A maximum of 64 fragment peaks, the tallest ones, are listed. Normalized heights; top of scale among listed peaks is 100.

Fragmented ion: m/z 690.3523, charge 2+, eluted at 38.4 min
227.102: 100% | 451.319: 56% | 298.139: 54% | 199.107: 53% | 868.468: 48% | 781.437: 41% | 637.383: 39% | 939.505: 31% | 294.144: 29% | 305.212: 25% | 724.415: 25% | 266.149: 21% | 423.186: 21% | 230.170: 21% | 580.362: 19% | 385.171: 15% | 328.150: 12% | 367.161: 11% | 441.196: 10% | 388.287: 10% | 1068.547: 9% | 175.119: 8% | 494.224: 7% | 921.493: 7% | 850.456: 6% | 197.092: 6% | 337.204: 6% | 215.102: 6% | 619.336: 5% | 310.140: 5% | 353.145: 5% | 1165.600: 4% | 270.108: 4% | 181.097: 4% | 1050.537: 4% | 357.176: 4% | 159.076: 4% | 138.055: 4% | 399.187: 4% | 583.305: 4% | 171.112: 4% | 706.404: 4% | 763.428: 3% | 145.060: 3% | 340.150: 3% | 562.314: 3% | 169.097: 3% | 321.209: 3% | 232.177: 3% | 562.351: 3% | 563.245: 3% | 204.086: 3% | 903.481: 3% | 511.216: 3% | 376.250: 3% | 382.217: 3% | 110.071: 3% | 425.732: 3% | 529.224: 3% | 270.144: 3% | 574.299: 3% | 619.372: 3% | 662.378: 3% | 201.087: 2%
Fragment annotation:
  451.319 y1
  580.362 y2
  637.383 y3
  724.415 y4
  781.437 y5
  868.468 y6
  939.505 y7
  1068.547 y8
  1165.600 y9
  583.305 y9 2+
  215.102 b2
  441.196 b4
  562.351 y2-H2O
  619.372 y3-H2O
  706.404 y4-H2O
  763.428 y5-H2O
  382.217 y5-H2O 2+
  850.456 y6-H2O
  425.732 y6-H2O 2+
  921.493 y7-H2O
  1050.537 y8-H2O
  574.299 y9-H2O 2+
  197.092 b2-H2O
  294.144 b3-H2O
  423.186 b4-H2O
  494.224 b5-H2O
  145.060 int SG
  159.076 int AS
  171.112 int TP-CO
  181.097 int TP-H2O
  199.107 int TP
  201.087 int EA
  227.102 int PE
  298.139 int PEA
  310.140 int TPE-H2O
  328.150 int TPE
  385.171 int PEAS
  399.187 int TPEA
  529.224 int PEASGS
  305.212 intact tag
Top hit: [Acetyl]-ATPEASGSGEK[TMTpro], confident, 99%
Modified residues: acetylation on the N-terminus and a TMTpro tag on K11 | Formula: C51[13C]7H95N13[15N]2O23 | Calculated mass: 1378.6901 Da | Error: -0.0 ppm | Matched intensity: 83% | Bonds covered: 9 of 10 | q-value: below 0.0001 | Protein match: Cytochrome b5 type B (Cyb5b, Q9CQX2) | Organism: Mus musculus | Order not shown by the fragments: A1-T2

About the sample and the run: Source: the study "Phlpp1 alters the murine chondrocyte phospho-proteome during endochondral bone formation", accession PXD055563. The sample originates from Mus musculus. Digestion: trypsin. The experiment used Orbitrap Fusion Lumos as its mass spectrometer.